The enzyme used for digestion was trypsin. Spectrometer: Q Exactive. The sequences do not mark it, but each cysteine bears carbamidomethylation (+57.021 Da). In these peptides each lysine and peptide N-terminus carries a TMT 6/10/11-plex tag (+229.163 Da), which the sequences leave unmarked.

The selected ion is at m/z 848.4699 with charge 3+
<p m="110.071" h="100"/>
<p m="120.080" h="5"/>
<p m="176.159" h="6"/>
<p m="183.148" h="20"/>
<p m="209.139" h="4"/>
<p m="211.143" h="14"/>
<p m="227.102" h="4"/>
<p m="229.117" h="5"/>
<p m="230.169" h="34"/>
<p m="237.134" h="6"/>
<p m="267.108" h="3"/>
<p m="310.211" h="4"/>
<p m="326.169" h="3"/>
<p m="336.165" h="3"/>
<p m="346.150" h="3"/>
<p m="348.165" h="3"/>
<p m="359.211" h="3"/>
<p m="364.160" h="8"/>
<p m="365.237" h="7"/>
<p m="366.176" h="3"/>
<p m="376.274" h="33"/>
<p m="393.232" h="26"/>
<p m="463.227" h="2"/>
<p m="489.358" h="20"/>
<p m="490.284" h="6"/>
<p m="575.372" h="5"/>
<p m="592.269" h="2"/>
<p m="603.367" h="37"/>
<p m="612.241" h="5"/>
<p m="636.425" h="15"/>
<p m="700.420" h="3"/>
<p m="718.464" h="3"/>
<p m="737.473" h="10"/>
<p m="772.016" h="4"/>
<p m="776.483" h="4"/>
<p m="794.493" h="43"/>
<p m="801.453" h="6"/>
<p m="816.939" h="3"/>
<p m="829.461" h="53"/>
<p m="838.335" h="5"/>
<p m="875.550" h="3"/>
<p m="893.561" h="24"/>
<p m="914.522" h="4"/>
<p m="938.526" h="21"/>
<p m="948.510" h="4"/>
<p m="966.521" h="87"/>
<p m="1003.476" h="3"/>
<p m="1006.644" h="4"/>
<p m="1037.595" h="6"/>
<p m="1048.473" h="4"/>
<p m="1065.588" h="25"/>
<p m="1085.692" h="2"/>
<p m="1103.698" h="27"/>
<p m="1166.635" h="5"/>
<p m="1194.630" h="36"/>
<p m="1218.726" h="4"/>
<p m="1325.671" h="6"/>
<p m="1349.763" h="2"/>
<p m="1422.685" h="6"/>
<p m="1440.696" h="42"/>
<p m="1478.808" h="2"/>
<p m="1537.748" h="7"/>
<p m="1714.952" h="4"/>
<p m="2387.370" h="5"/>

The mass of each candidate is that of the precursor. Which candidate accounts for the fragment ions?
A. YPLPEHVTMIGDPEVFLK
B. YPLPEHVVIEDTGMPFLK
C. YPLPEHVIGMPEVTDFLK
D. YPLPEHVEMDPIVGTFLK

YPLPEHVEMDPIVGTFLK, labeled D. Matched b and y ion counts: 13 for A, 12 for B, 12 for C and 22 for D.

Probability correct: 99%
Identified fragments: Imm-H 110.071 | Imm-F 120.080 | int(PL-CO) 183.148 | int(HV-CO) 209.139 | int(PL) 211.143 | int(PE) 227.102 | int(VE) 229.117 | tag ion 230.169 | int(HV) 237.134 | int(EH) 267.108 | int(PIV) 310.211 | int(DPI) 326.169 | int(PEH-H2O) 346.150 | int(EHV-H2O) 348.165 | int(PEH) 364.160 | a1 365.237 | int(EHV) 366.176 | y1 376.274 | b1 393.232 | int(PEHV) 463.227 | y2 489.358 | b2 490.284 | a3 575.372 | int(PEHVE) 592.269 | b3 603.367 | y3 636.425 | b4 700.420 | y4 737.473 | y5-H2O 776.483 | y5 794.493 | b5 829.461 | y6-H2O 875.550 | y6 893.561 | a6 938.526 | b6-H2O 948.510 | b6 966.521 | y7 1006.644 | a7 1037.595 | b7 1065.588 | y8-H2O 1085.692 | y8 1103.698 | a8 1166.635 | b8 1194.630 | y9 1218.726 | b9 1325.671 | y10 1349.763 | b10-H2O 1422.685 | b10 1440.696 | y11 1478.808 | b11 1537.748